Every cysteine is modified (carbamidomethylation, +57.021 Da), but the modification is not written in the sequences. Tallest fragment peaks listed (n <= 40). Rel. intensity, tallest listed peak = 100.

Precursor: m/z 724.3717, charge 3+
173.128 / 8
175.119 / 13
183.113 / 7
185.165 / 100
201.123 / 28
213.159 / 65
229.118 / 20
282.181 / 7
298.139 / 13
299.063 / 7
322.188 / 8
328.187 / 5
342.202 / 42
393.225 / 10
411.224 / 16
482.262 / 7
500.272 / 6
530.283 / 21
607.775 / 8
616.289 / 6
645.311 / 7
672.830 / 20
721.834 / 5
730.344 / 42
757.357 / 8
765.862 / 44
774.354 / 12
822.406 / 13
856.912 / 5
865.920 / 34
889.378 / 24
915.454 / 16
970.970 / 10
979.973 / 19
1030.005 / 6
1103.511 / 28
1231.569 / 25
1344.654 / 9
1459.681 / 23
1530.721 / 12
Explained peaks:
- y1 +R, 175.119
- y2 +F, 322.188
- y3 +A, 393.225
- y4 +H, 530.283
- y5 +D, 645.311
- y6 +E, 774.354
- y7 +D, 889.378
- y8 +K[+86.0368], 1103.511
- y9 +Q, 1231.569
- y9²⁺, 616.289
- y10 +L, 1344.654
- y10²⁺, 672.830
- y11 +D, 1459.681
- y11²⁺, 730.344
- y12 +A, 1530.721
- y12²⁺, 765.862
- y13²⁺ +L, 822.406
- y14²⁺ +S, 865.920
- y15²⁺ +V, 915.454
- y16²⁺ +E, 979.973
- b2 +IV, 213.159
- b3 +E, 342.202
- y9-NH3²⁺, 607.775
- y11-NH3²⁺, 721.834
- y14-H2O²⁺, 856.912
- y16-H2O²⁺, 970.970
- a2, 185.165
- int(SL-CO), 173.128
- int(SL-H2O), 183.113
- int(SL), 201.123
- int(VE), 229.118
- int(VEV), 328.187
Peptide candidates:
1. IVEVSLADLQK[+86.0368]DEDHAFR | 90%
Molecular formula: C95H151N25O33
Calculated monoisotopic mass: 2170.0906 Da
Precursor error: +1.2 ppm
Matched intensity: 91%
Bonds covered: 16 of 17
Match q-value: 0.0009
Residues the ladder does not order: I1-V2

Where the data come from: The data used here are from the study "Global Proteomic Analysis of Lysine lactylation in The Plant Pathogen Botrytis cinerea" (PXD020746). Proteome-wide survey of lysine lactylation in the necrotrophic plant pathogen Botrytis cinerea. Mycelial proteins from a pooled set of cultures were digested, lactylated peptides were enriched with a pan anti-lactyllysine antibody and identified by LC-MS/MS; there is no comparison between conditions. Mycelia grown in YEPD, lysed in urea buffer, TCA/acetone precipitated, trypsin digested, high-pH reverse-phase fractionated, anti-lactyllysine immunoaffinity enriched; nanoLC C18 reversed-phase, Q Exactive Orbitrap data-dependent MS/MS. Digestion enzyme: trypsin. Mass spectrometer: Q Exactive HF. Fragmentation method: HCD.